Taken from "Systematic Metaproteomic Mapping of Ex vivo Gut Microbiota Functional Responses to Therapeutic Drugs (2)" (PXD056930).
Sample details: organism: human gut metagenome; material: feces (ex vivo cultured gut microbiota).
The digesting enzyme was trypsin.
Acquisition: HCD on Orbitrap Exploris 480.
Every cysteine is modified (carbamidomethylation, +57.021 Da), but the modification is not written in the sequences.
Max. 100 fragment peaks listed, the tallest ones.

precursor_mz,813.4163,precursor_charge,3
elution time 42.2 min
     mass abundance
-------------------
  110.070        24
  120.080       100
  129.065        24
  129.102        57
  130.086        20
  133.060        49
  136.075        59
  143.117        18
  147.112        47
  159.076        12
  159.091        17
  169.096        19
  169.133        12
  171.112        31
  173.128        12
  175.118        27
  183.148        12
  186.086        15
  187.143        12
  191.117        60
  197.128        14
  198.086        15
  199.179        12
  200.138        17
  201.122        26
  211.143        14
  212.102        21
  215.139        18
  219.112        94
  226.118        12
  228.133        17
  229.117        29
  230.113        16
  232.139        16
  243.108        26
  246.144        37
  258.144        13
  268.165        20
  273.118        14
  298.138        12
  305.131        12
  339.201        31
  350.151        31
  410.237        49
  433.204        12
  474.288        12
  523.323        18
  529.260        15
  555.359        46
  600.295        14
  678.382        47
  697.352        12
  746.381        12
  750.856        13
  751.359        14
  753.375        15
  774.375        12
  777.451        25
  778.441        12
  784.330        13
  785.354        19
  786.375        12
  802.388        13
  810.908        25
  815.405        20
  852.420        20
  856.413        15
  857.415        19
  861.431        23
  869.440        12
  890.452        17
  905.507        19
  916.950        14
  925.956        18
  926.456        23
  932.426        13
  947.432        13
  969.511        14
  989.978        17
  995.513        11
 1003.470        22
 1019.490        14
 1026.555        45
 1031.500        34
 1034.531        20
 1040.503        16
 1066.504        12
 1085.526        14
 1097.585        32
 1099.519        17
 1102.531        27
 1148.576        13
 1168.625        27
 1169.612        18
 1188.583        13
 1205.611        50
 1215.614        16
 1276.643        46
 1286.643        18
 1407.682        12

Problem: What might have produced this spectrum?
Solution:
  VAFDPHKVHVFDVETEQTILN (99%)

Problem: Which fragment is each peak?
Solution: y1 +N 133.06, y2 +L 246.14, y12 1407.68, b2 +VA 171.11, b4 +FD 433.20, b13++ 746.38, b14++ +E 810.91, b15++ +T 861.43, b16++ +E 925.96, b17++ +Q 989.98, b18++ +T 1040.50, y2-H2O 228.13, y2-NH3 229.12, b14-NH3++ 802.39, b15-H2O++ 852.42, b16-H2O++ 916.95, b18-H2O++ 1031.50, a2 143.12, H immonium 110.07, F immonium 120.08, b16++ M+1 926.46

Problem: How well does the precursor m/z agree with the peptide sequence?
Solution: Theoretical m/z = 813.4165, thus error = -0.3 ppm.

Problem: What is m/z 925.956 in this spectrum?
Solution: The signal at m/z 925.956 is annotated b16++: the first 16 residues (VAFDPHKVHVFDVETE), charge 2+.

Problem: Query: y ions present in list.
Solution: y1, y2 and y12.

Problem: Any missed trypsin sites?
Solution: Cleavage was missed after K7, for a total of 1.